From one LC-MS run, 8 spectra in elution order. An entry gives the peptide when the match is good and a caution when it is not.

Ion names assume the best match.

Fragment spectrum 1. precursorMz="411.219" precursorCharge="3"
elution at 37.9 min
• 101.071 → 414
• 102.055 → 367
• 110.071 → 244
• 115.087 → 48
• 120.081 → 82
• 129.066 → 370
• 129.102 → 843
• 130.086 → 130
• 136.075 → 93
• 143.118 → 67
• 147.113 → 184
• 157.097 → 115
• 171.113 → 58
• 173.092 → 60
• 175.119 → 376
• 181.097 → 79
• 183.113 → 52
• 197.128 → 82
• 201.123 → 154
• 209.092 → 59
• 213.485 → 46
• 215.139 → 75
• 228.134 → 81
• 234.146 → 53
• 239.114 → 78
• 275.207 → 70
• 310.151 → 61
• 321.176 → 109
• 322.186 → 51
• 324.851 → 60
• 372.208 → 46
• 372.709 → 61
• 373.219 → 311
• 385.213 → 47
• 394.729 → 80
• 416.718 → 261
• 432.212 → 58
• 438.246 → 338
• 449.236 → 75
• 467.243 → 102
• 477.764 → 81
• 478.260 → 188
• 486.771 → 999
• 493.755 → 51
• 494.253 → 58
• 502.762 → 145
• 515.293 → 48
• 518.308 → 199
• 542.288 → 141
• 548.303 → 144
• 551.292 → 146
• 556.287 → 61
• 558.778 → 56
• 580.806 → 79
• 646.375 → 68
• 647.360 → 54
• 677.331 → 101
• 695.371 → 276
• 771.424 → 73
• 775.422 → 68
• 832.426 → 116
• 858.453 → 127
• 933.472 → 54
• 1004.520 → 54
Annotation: 101.071 a2 | 102.055 E immonium | 120.081 F immonium | 129.066 b2 | 175.119 y1 | 322.186 y2 | 324.851 y8^3 | 394.729 y6^2 | 438.246 y7^2 | 477.764 y8-H2O^2 | 478.260 y8-NH3^2 | 486.771 y8^2 | 518.308 y4 | 542.288 y9-H2O^2 | 551.292 y9^2 | 771.424 y6-NH3 | 858.453 y7-NH3
ID: GAEPSNRPVFR with an M+2 precursor
Confidence: 0.99
Monoisotopic mass: 1228.6313 Da
Source protein: Uncharacterized protein (DPMN_151798, A0A9D4FGB7)
Location: 46-56

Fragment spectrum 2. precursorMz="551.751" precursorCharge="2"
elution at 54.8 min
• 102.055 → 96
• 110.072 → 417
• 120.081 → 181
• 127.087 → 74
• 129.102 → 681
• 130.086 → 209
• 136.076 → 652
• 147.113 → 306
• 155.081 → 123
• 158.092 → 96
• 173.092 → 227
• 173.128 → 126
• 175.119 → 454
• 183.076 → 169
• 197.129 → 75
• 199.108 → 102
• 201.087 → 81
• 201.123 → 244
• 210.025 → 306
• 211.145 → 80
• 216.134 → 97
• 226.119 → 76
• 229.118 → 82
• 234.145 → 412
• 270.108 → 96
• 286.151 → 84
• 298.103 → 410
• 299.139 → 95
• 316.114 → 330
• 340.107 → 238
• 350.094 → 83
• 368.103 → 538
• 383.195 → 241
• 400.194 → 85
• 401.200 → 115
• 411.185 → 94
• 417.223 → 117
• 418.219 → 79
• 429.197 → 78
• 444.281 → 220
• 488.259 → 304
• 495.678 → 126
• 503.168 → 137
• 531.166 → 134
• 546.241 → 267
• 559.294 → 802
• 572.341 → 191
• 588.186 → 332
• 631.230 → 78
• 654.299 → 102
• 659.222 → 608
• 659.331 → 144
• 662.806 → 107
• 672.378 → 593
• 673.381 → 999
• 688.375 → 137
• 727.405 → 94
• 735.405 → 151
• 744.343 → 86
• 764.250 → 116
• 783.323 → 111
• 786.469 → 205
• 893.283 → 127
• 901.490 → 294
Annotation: 110.072 H immonium | 129.102 y1-H2O | 130.086 y1-NH3 | 136.076 Y immonium | 147.113 y1 | 216.134 y2-H2O | 226.119 internal GAP | 234.145 y2 | 340.107 a3 | 350.094 b3-H2O | 368.103 b3 | 444.281 y4 | 503.168 a4 | 531.166 b4 | 572.341 y6 | 588.186 b5 | 631.230 a6 | 659.222 b6 | 735.405 y7
ID: C[Pyro-carbamidomethyl]SHYGAPLSK
Confidence: 0.70
Alternative assignments: anything else - 0.30

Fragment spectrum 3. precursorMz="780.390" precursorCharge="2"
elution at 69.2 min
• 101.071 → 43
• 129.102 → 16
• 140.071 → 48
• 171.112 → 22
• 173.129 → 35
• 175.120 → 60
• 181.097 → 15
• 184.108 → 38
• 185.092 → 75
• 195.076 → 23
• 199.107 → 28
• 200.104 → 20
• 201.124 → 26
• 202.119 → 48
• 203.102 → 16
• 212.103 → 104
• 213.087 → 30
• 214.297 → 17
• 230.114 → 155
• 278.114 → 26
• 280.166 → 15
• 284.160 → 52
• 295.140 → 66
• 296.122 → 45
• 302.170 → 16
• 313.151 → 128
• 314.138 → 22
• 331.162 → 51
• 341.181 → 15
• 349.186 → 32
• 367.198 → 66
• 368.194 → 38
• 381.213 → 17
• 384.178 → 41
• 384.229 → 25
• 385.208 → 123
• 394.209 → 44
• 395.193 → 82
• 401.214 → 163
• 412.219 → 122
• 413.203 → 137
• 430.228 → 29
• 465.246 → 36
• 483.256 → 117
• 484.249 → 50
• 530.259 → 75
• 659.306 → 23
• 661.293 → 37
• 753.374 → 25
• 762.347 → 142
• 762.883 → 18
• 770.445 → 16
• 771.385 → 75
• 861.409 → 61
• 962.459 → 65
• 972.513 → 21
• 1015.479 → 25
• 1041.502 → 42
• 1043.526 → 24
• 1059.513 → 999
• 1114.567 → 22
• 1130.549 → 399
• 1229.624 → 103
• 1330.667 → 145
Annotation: none
ID: not identified

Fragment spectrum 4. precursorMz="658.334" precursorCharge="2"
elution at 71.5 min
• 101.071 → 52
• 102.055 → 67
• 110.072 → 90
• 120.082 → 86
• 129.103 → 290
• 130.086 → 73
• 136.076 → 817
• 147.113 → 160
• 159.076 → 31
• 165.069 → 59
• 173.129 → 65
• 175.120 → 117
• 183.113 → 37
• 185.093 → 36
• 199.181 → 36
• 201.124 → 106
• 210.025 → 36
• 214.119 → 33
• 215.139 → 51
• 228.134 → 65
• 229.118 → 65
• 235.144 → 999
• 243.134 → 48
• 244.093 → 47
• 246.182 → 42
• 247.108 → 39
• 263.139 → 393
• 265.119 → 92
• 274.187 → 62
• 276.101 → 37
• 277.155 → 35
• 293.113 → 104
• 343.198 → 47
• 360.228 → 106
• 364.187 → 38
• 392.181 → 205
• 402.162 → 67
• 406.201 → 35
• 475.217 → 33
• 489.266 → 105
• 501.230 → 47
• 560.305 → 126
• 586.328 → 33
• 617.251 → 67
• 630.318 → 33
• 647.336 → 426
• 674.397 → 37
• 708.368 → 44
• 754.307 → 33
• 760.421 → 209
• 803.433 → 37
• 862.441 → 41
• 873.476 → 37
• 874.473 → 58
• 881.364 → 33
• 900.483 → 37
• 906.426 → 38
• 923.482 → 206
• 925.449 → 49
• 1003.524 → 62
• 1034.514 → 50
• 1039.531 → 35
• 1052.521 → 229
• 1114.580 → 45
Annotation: 102.055 E immonium | 129.103 y1-H2O | 130.086 y1-NH3 | 136.076 Y immonium | 147.113 y1 | 159.076 internal SA | 173.129 internal IS-CO | 183.113 internal IS-H2O | 201.124 internal IS | 214.119 internal NV | 229.118 internal VE | 235.144 a2 | 244.093 internal EN | 246.182 y2 | 263.139 b2 | 265.119 internal EY-CO | 277.155 internal YI | 293.113 internal EY | 343.198 y3-NH3 | 360.228 y3 | 364.187 a3 | 392.181 b3 | 402.162 internal SAEN | 489.266 y4 | 560.305 y5 | 647.336 y6 | 760.421 y7 | 923.482 y8 | 1034.514 y9-H2O | 1052.521 y9
ID: YVEYISAENVK with an M+1 precursor
Confidence: 0.99
Monoisotopic mass: 1313.6503 Da

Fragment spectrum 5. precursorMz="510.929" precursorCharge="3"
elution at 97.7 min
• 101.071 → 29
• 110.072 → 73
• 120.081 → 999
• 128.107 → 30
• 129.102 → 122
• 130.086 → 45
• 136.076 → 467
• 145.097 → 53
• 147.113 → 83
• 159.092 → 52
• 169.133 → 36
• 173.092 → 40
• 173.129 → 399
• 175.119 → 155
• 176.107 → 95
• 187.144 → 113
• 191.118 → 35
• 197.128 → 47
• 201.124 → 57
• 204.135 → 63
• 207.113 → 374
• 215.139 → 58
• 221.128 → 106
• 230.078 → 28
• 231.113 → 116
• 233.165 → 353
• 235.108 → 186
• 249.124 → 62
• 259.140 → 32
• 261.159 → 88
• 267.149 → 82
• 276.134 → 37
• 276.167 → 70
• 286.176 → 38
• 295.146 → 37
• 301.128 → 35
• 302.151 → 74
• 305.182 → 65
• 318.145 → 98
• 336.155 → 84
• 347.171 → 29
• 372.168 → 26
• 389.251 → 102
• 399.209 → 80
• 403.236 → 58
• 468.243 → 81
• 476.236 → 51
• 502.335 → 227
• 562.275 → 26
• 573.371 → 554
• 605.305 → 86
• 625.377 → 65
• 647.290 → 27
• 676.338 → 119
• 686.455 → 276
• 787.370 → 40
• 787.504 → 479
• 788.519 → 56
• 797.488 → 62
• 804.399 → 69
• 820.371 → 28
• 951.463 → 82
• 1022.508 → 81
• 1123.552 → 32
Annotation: 101.071 Q immonium | 110.072 H immonium | 120.081 F immonium | 129.102 y1-H2O | 130.086 y1-NH3 | 136.076 Y immonium | 147.113 y1 | 204.135 y2 | 233.165 a2 | 261.159 b2 | 305.182 y3 | 347.171 internal AFQ | 372.168 internal AHY | 468.243 y4 | 476.236 y8^2 | 562.275 y10^2 | 605.305 y5 | 676.338 y6 | 787.370 y7-NH3 | 804.399 y7 | 951.463 y8 | 1022.508 y9 | 1123.552 y10
ID: LFFTAFQAHYTGK
Confidence: 0.99
Monoisotopic mass: 1529.7667 Da
Source protein: NodB homology domain-containing protein (DPMN_078222, A0A9D3YNE7)
Location: 248-260

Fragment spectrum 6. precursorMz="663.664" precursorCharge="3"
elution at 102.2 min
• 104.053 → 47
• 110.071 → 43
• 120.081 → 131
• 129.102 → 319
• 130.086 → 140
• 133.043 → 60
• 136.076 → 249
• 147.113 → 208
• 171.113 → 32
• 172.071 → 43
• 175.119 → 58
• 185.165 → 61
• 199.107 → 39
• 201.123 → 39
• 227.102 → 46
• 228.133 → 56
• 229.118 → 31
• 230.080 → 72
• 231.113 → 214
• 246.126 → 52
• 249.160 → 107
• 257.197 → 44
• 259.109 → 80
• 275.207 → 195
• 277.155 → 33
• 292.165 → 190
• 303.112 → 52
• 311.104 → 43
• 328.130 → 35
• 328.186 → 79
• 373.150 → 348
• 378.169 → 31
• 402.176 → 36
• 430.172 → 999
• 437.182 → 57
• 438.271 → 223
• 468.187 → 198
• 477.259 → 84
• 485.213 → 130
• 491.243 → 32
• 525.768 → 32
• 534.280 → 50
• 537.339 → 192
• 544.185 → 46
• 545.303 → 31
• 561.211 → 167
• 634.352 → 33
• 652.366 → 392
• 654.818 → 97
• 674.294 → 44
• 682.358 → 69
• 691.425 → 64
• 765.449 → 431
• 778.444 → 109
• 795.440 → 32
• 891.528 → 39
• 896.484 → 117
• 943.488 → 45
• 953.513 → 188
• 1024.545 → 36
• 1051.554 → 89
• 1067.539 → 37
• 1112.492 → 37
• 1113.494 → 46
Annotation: 110.071 H immonium | 120.081 F immonium | 133.043 C(cam) immonium | 175.119 y1 | 228.133 b2 | 545.303 y4 | 682.358 y5 | 795.440 y6 | 1024.545 y8
ID: LNEFC[Carbamidomethyl]EGLTQLHQLER with an M+2 precursor
Confidence: 0.75
Alternative assignments: anything else - 0.25

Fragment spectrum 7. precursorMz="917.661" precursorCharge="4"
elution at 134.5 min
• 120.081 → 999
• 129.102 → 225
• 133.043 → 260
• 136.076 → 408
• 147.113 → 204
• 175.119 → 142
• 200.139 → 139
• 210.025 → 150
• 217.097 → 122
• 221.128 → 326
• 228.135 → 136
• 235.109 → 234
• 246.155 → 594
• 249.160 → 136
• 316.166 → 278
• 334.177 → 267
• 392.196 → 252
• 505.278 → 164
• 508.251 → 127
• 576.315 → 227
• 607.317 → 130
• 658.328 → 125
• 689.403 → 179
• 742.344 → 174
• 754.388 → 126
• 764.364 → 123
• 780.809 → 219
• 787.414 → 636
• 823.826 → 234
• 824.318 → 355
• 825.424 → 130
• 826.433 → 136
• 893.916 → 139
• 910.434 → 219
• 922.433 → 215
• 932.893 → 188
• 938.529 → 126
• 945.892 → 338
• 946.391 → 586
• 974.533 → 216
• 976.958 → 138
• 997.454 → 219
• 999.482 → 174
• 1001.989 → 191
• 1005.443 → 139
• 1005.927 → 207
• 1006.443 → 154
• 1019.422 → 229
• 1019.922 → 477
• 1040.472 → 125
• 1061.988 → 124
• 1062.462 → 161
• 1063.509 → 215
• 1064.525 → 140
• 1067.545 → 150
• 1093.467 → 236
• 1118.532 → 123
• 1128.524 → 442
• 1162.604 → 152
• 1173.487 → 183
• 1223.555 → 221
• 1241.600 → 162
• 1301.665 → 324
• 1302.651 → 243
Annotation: 120.081 b2-NH3^2 | 129.102 y1-H2O | 133.043 C(cam) immonium | 147.113 y1 | 392.196 y3 | 505.278 y4 | 576.315 y5 | 658.328 b5 | 689.403 y6 | 823.826 b14^2 | 945.892 b16^2 | 946.391 b16^2+i | 974.533 y9 | 1019.422 b17^2 | 1019.922 b17^2+i | 1162.604 y11 | 1173.487 b31^3 | 1302.651 y13-H2O
ID: RVEC[Carbamidomethyl]ISMDDSNHDSPFFFC[Carbamidomethyl]GTSTGDILAINMK with an M+3 precursor
Confidence: 0.60
Alternative assignments: RVEC[Carbamidomethyl]ISMDDSN[Deamidated]HDSPFFFC[Carbamidomethyl]GTSTGDILAINMK with an M+2 precursor - 0.30
Source protein: Cilia- and flagella-associated protein 52 (DPMN_025231, A0A9D4LNY8)
Location: 210-241

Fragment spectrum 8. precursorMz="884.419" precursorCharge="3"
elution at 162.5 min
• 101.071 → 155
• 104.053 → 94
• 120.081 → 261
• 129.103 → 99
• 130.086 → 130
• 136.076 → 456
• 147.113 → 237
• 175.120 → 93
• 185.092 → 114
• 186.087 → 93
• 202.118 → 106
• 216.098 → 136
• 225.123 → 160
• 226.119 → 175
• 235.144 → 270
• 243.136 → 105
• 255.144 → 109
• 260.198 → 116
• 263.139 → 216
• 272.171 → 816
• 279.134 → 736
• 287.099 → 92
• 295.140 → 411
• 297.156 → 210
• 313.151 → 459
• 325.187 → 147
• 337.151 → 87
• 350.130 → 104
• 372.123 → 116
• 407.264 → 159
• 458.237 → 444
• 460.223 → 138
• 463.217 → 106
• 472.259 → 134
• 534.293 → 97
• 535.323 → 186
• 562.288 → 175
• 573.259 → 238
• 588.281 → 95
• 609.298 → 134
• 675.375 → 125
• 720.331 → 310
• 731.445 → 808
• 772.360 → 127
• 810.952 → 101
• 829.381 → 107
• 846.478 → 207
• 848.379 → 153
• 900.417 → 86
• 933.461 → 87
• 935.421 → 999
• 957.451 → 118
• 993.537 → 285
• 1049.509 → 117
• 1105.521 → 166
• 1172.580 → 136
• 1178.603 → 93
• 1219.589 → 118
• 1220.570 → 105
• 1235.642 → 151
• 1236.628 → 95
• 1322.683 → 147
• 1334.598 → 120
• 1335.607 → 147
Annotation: 101.071 Q immonium | 120.081 F immonium | 136.076 Y immonium | 175.120 y1 | 235.144 a2 | 255.144 y2-NH3 | 263.139 b2 | 272.171 y2 | 287.099 internal DNG | 458.237 y4 | 463.217 internal YEGL | 534.293 a5 | 562.288 b5 | 573.259 y5 | 675.375 b6 | 720.331 y6 | 848.379 y7 | 933.461 b8 | 935.421 y8 | 1105.521 y10 | 1219.589 y11 | 1334.598 y12 | 1335.607 y12+i
ID: VYEGLIEEVDAVDNGISQFDGEPR
Confidence: 0.99
Monoisotopic mass: 2650.2399 Da
Source protein: Uncharacterized protein (DPMN_000786, A0A9D4MHB6)
Location: 49-72

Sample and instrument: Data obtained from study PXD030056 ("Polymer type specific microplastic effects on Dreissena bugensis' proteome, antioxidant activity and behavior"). Sample from Dreissena rostriformis bugensis. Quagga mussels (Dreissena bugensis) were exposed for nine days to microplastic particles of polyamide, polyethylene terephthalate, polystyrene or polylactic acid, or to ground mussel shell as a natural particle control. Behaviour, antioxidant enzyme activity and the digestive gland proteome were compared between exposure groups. Digestive gland lysed in urea/thiourea/CHAPS buffer, sonicated, reduced, alkylated and trypsin-digested in solution; nano-LC on PepMap C18 (50 cm) with 170 min gradient; Q Exactive HF-X data-dependent acquisition, top 15. Conditions of this sample: material: digestive gland. enzyme=trypsin. Acquired on Q Exactive HF-X.